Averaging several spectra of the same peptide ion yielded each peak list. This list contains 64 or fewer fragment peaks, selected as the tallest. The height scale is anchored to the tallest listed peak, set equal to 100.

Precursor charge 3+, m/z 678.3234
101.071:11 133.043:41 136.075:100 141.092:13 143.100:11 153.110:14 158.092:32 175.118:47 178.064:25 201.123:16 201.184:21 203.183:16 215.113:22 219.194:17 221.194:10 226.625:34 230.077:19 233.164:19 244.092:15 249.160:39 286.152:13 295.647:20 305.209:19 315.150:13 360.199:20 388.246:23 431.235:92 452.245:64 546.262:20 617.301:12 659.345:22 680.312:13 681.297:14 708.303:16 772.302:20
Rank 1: [iTRAQ8plex]-M[Oxidation]C[Carbamidomethyl]C[Carbamidomethyl]LFINDLDAGAGR (very high, 99%)
PTMs: an iTRAQ 8-plex tag on the N-terminus, oxidation on M1, carbamidomethylation on C2 and carbamidomethylation on C3 | Formula: C77[13C]7H137N24[15N]O27S3 | Share of listed intensity explained: 49% | Bonds covered: 7 of 14 | Species: Arabidopsis thaliana
Fragment assignments: 175.118: y1, 360.199: y4, 431.235: y5, 546.262: y6, 659.345: y7, 452.245: b1, 772.302: b3, 158.092: y1-NH3, 215.113: y2-NH3, 286.152: y3-NH3, 708.303: b3-CH4SO, 244.092: internal-DAG, 133.043: immonium C(cam), 305.209: intact tag

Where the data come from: The sample analysed here came from Arabidopsis thaliana. Fragmentation was done with HCD.